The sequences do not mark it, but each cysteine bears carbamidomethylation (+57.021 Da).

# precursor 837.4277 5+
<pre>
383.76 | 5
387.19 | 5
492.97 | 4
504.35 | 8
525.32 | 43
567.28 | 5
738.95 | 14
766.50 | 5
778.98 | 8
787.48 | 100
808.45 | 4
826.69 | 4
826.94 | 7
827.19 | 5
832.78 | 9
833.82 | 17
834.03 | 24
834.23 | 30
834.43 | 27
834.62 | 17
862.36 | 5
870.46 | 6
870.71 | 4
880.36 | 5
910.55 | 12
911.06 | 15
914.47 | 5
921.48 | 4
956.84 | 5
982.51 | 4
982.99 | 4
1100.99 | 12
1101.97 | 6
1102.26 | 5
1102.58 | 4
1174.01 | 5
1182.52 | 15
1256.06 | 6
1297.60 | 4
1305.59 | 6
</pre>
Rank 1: EKEN(deam)GFSSPPQIKDEPEDDGYFVPPKEDIKPLKRPR, highly likely, 90%
Molecular formula: C187H288N48O61
Monoisotopic mass: 4182.0910 Da
Mass error: +2.7 ppm
Explained intensity: 88%
Observed mass: 4182.102 Da
Residues whose order the peaks leave open: E1-E3, N4-S8, P9-I12, K13-E15, P16-G20, P25-D28, I29-K30, P31-R36
Assigned peaks: 787.48 (y13++) | 525.32 (y13+++) | 834.23 (p-NH3^5 M+1) | 834.43 (p-NH3^5 M+2) | 834.03 (p-NH3^5) | 834.62 (p-NH3^5 M+3) | 833.82 (p-H2O^5) | 911.06 (y15++ M+1) | 1182.52 (b21++) | 738.95 (y12++) | 1100.99 (b20++) | 910.55 (y15++) | 832.78 (y21+++) | 504.35 (y8++) | 778.98 (y13-NH3++) | 1256.06 (b22++) | 1305.59 (b23++) | 1174.01 (b21-NH3++) | 956.84 (y24+++) | 387.19 (b3) | 567.28 (internal-PPKED) | 383.76 (y6++) | 862.36 (b8-H2O) | 880.36 (b8) | 766.50 (y6) | 1297.60 (b12-H2O) | 870.71 (b23+++) | 492.97 (y12+++)

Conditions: Taxon: Homo sapiens. Conditions of this sample: treatment: SP1 motif DNA; method: label-free; reduction/alkylation: TCEP and MMTS. The sample was digested using trypsin. Acquired with HCD fragmentation.